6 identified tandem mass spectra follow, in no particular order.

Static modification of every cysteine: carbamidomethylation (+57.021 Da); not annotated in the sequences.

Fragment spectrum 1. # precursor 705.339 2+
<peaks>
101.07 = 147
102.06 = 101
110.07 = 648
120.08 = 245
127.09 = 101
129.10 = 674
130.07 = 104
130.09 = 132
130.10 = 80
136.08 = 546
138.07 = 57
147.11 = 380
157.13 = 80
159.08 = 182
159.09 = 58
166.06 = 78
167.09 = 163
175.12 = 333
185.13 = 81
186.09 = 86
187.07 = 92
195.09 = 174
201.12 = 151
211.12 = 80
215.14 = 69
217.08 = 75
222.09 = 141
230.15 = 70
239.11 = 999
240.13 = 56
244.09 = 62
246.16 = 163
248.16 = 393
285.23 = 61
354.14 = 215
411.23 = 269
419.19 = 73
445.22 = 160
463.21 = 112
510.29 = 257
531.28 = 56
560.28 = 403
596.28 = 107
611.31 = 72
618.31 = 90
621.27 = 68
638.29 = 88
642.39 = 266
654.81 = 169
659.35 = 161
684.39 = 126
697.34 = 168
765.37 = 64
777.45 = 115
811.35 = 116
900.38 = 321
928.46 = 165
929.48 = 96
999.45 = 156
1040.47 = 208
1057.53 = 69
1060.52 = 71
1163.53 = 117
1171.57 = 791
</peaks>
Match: THN[Deamidated]QGVFDVYTK
Est. probability: 98%
Elemental formula: C63H92N16O21 | Observed mass: 1408.663 Da | Residues whose order the peaks leave open: Q4-V6, F7-D8
Peak identities: 147.11 y1 | 248.16 y2 | 411.23 y3 | 510.29 y4 | 1171.57 y10 | 654.81 y11^2 | 239.11 b2 | 354.14 b3 | 638.29 b6 | 900.38 b8 | 999.45 b9 | 129.10 y1-18 | 130.09 y1-17 | 230.15 y2-18 | 621.27 b6-17 | 211.12 a2 | 186.09 internal QG | 244.09 internal N[Deamidated]Q | 419.19 internal GVFD | 101.07 Imm-Q | 110.07 Imm-H | 120.08 Imm-F | 136.08 Imm-Y

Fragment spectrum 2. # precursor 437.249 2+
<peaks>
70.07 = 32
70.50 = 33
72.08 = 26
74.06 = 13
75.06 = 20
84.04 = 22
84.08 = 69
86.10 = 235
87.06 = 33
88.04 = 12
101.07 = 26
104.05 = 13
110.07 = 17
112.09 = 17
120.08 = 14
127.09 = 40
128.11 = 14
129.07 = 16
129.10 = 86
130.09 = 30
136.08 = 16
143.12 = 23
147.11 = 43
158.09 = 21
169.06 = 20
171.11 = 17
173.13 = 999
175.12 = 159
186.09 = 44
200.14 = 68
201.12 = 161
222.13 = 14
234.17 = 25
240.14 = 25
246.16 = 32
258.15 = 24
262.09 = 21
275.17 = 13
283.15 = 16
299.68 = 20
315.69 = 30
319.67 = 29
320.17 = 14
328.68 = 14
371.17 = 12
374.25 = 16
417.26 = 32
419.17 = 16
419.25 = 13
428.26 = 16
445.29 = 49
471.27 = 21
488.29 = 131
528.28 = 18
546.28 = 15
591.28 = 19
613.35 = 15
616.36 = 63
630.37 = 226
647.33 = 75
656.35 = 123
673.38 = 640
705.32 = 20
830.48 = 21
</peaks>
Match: SIGQAK[Carbamyl]AR
Est. probability: 90%
Elemental formula: C35H64N14O12 | Observed mass: 872.483 Da | Residues whose order the peaks leave open: S1-I2
Peak identities: 175.12 y1 | 246.16 y2 | 417.26 y3 | 488.29 y4 | 616.36 y5 | 673.38 y6 | 201.12 b2 | 258.15 b3 | 158.09 y1-17 | 471.27 y4-17 | 656.35 y6-17 | 328.68 y6-17^2 | 240.14 b3-18 | 173.13 a2 | 143.12 internal IG-28 | 171.11 internal IG | 186.09 internal GQ | 84.04 Imm-Q-17 | 86.10 Imm-L/I | 101.07 Imm-Q | 112.09 Imm-R-17

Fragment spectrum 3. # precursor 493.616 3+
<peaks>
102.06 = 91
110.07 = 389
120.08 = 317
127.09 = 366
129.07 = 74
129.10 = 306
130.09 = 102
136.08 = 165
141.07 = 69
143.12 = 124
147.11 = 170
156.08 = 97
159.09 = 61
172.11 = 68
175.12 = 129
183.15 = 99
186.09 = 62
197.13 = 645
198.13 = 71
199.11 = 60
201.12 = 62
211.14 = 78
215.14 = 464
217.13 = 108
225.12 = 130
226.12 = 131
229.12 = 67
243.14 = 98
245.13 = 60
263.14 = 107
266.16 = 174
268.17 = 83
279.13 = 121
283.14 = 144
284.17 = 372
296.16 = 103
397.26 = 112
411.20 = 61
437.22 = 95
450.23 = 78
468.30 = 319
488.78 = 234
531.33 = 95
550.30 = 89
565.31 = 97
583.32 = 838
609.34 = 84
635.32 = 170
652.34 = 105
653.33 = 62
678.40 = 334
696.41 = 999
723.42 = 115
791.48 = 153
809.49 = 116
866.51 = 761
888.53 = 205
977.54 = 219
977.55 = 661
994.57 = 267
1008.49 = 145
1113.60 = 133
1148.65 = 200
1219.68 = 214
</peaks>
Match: ELAK[Carbamyl]QGLLDALHK
Est. probability: 90%
Elemental formula: C65H111N19O20 | Observed mass: 1477.826 Da | Residues whose order the peaks leave open: E1-K4
Peak identities: 147.11 y1 | 284.17 y2 | 397.26 y3 | 468.30 y4 | 583.32 y5 | 696.41 y6 | 809.49 y7 | 866.51 y8 | 994.57 y9 | 243.14 b4^2 | 129.10 y1-18 | 130.09 y1-17 | 266.16 y2-18 | 565.31 y5-18 | 678.40 y6-18 | 791.48 y7-18 | 977.54 y9-17 | 488.78 y9-18^2 | 1148.65 y10-17 | 1219.68 y11-17 | 225.12 b2-18 | 296.16 b3-18 | 652.34 b6-18 | 653.33 b6-17 | 102.06 a1 | 215.14 a2 | 186.09 internal QG | 201.12 internal LD-28 | 229.12 internal LD | 437.22 internal DALH | 110.07 Imm-H

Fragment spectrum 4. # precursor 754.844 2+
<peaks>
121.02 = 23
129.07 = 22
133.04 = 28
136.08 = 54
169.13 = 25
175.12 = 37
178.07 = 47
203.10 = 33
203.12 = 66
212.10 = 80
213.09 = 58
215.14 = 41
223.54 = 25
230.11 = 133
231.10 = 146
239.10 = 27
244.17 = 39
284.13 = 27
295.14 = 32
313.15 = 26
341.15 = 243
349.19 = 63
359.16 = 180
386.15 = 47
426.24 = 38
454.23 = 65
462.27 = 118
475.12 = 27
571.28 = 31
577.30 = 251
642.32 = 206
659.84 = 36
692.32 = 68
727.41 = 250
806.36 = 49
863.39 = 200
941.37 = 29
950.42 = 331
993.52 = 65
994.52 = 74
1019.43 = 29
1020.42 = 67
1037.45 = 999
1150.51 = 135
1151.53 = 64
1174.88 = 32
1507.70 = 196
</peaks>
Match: GATEISSGNN[Deamidated]DLSSR
Est. probability: 98%
Elemental formula: C58H97N19O28 | Observed mass: 1507.673 Da | Residues whose order the peaks leave open: G1-A2
Peak identities: 175.12 y1 | 349.19 y3 | 462.27 y4 | 577.30 y5 | 692.32 y6 | 806.36 y7 | 863.39 y8 | 950.42 y9 | 1037.45 y10 | 129.07 b2 | 230.11 b3 | 359.16 b4 | 1019.43 y10-18 | 1020.42 y10-17 | 212.10 b3-18 | 341.15 b4-18 | 454.23 b5-18 | 203.10 internal TE-28 | 213.09 internal TE-18 | 231.10 internal TE

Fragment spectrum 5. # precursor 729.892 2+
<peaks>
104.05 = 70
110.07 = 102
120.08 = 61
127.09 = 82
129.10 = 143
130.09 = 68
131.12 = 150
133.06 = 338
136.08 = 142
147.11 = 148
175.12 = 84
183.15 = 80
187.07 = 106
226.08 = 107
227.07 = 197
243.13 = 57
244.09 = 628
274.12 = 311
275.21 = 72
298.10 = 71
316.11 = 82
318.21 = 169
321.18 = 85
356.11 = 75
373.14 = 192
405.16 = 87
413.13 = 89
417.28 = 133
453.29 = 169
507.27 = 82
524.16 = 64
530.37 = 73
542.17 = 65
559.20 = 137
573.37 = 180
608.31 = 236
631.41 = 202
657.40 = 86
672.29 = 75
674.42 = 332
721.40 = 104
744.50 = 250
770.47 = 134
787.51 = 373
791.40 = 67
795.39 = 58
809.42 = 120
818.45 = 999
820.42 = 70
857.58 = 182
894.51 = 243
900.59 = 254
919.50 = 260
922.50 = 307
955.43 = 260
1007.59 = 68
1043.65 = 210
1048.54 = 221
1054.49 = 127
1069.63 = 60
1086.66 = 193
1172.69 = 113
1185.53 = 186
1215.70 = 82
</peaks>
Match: DQEGEIITGVVK[Carbamyl]K
Est. probability: 90%
Elemental formula: C62H107N17O23 | Observed mass: 1457.769 Da | Residues whose order the peaks leave open: D1-Q2, G4-E5, G9-V10
Peak identities: 147.11 y1 | 318.21 y2 | 417.28 y3 | 573.37 y5 | 674.42 y6 | 787.51 y7 | 900.59 y8 | 1086.66 y10 | 1215.70 y11 | 244.09 b2 | 373.14 b3 | 559.20 b5 | 672.29 b6 | 129.10 y1-18 | 130.09 y1-17 | 657.40 y6-17 | 770.47 y7-17 | 1069.63 y10-17 | 226.08 b2-18 | 227.07 b2-17 | 356.11 b3-17 | 413.13 b4-17 | 542.17 b5-17 | 298.10 internal EGE-18 | 316.11 internal EGE

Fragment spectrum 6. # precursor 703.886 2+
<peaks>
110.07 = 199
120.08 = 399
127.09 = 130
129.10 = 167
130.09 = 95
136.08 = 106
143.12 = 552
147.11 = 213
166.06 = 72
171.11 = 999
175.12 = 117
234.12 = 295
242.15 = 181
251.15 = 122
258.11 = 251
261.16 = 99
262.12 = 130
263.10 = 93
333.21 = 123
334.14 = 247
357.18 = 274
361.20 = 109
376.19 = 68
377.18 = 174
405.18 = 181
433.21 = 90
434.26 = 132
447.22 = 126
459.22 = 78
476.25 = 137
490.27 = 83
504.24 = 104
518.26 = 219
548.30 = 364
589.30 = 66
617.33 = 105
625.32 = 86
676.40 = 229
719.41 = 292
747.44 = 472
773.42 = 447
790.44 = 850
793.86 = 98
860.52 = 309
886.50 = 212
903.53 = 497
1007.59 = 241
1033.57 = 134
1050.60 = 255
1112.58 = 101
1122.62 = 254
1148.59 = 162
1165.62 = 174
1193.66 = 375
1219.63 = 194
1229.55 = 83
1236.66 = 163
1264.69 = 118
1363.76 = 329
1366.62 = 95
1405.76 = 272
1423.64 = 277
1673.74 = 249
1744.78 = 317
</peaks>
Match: VAADFLAK[Carbamyl]NTSVK
Est. probability: 90%
Elemental formula: C62H103N17O20 | Observed mass: 1405.757 Da | Residues whose order the peaks leave open: V1-A2, S11-V12
Peak identities: 147.11 y1 | 333.21 y3 | 434.26 y4 | 548.30 y5 | 719.41 y6 | 790.44 y7 | 903.53 y8 | 1050.60 y9 | 1165.62 y10 | 1236.66 y11 | 171.11 b2 | 242.15 b3 | 357.18 b4 | 617.33 b6 | 129.10 y1-18 | 130.09 y1-17 | 773.42 y7-17 | 886.50 y8-17 | 1033.57 y9-17 | 1148.59 y10-17 | 1219.63 y11-17 | 143.12 a2 | 258.11 internal AAD | 261.16 internal FL | 263.10 internal DF | 334.14 internal ADF | 376.19 internal DFL | 405.18 internal AADF | 447.22 internal ADFL | 120.08 Imm-F

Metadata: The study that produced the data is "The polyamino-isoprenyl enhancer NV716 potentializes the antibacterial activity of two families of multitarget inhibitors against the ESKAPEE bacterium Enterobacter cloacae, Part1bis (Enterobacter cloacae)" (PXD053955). This one is from Enterobacter cloacae. The digestion used trypsin. The data come from Q Exactive Plus. Fragments with a clear isotope pattern were recalculated as singly charged ions.